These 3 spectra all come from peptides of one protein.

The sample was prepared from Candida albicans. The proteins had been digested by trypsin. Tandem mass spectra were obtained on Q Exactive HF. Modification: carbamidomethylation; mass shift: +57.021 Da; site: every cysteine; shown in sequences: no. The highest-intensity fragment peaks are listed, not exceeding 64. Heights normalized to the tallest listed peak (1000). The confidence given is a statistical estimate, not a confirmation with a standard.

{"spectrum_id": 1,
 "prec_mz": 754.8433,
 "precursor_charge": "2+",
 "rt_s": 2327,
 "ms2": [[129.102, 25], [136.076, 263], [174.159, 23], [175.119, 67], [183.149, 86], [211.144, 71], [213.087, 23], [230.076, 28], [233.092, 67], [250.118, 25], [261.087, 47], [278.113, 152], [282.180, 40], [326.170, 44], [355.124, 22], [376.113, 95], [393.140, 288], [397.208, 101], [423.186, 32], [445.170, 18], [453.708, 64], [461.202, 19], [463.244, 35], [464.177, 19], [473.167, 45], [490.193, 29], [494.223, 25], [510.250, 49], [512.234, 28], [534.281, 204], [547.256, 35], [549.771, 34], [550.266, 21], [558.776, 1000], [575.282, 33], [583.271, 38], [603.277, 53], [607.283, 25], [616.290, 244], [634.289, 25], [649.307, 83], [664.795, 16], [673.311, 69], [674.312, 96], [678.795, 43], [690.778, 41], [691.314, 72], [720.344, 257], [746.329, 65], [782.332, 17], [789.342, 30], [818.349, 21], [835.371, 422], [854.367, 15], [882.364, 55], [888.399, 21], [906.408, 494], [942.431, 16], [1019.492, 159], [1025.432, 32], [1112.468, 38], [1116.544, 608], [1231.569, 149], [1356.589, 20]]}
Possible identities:
#1 YNDPLADADACKR, probability 99%
Peak labels: 136.076: immonium Y; 175.119: y1; 183.149: internal PL-CO; 211.144: internal PL; 213.087: internal DP; 230.076: internal ND; 250.118: a2; 261.087: b2-NH3; 278.113: b2; 282.180: internal PLA; 326.170: internal DPL; 376.113: b3-NH3; 393.140: b3; 397.208: internal DPLA; 453.708: y8²⁺; 463.244: y3; 473.167: b4-NH3; 490.193: b4; 510.250: y9²⁺; 534.281: y4; 549.771: y10-H2O²⁺; 550.266: y10-NH3²⁺; 558.776: y10²⁺; 575.282: a5; 583.271: internal PLADAD; 603.277: b5; 607.283: y11-H2O²⁺; 616.290: y11²⁺; 649.307: y5; 664.795: y12-NH3²⁺; 673.311: y12²⁺; 674.312: b6; 720.344: y6; 746.329: prec-NH3²⁺; 789.342: b7; 818.349: y7-NH3; 835.371: y7; 888.399: y8-H2O; 906.408: y8; 1019.492: y9; 1116.544: y10; 1231.569: y11

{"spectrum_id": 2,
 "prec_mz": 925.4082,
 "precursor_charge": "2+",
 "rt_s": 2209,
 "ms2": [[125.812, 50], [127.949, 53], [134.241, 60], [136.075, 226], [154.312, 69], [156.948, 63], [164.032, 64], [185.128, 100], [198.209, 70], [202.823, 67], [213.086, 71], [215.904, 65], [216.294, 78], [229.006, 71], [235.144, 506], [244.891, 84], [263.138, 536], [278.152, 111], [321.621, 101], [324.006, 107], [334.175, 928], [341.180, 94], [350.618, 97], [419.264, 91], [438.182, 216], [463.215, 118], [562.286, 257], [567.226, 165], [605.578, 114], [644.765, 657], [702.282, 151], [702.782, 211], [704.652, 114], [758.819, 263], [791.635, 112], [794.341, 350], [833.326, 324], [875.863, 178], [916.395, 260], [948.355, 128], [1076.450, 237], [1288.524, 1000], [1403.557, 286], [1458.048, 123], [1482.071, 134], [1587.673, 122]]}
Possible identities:
#1 VYAIDPDKDHEECMK, probability 99%
Peak labels: 136.075: immonium Y; 185.128: internal AI; 213.086: internal DP; 235.144: a2; 263.138: b2; 278.152: y2; 334.175: b3; 341.180: internal PDK; 438.182: y3; 463.215: internal YAID; 562.286: b5; 567.226: y4; 644.765: y10²⁺; 702.282: y11²⁺; 702.782: y11²⁺ M+1; 758.819: y12²⁺; 794.341: y13²⁺; 833.326: y6; 875.863: y14²⁺; 916.395: prec-H2O²⁺; 948.355: y7; 1076.450: y8; 1288.524: y10; 1403.557: y11; 1587.673: y13

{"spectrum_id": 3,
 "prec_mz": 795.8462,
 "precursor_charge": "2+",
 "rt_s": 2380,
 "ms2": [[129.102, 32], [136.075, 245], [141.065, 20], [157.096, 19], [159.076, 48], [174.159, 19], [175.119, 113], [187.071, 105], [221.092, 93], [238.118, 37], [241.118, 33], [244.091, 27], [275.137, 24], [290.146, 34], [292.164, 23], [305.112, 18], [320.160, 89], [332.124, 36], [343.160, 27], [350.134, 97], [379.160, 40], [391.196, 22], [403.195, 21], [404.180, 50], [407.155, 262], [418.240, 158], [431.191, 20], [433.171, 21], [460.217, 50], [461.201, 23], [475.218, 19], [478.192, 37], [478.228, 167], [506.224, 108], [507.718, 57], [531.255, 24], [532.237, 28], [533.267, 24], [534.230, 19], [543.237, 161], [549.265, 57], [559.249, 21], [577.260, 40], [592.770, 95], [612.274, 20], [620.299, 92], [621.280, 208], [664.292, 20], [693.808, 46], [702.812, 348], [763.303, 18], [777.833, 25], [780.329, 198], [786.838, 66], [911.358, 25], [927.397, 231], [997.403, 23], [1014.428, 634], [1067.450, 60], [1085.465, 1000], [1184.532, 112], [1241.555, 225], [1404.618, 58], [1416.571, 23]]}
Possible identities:
#1 GEYGVASFCSDKDR, probability 99%
Peak labels: 129.102: internal GV-CO; 136.075: immonium Y; 157.096: internal GV; 159.076: a2; 175.119: y1; 187.071: b2; 221.092: internal YG; 290.146: y2; 320.160: internal YGV; 332.124: b3-H2O; 350.134: b3; 379.160: a4; 391.196: internal YGVA; 407.155: b4; 418.240: y3; 478.228: a5; 506.224: b5; 507.718: y8²⁺; 533.267: y4; 534.230: y9-H2O²⁺; 543.237: y9²⁺; 549.265: a6; 559.249: b6-H2O; 577.260: b6; 592.770: y10²⁺; 612.274: y11-H2O²⁺; 620.299: y5; 621.280: y11²⁺; 664.292: b7; 693.808: y12-H2O²⁺; 702.812: y12²⁺; 763.303: y6-NH3; 780.329: y6; 786.838: prec-H2O²⁺; 927.397: y7; 997.403: y8-NH3; 1014.428: y8; 1067.450: y9-H2O; 1085.465: y9; 1184.532: y10; 1241.555: y11; 1404.618: y12; 1416.571: b13

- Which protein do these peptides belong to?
  pH-responsive protein 1 (PHR1, P43076).

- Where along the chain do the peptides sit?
  YNDPLADADACKR (72-84), VYAIDPDKDHEECMK (99-113), GEYGVASFCSDKDR (424-437).

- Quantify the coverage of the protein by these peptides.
  8% (42 of 548 residues).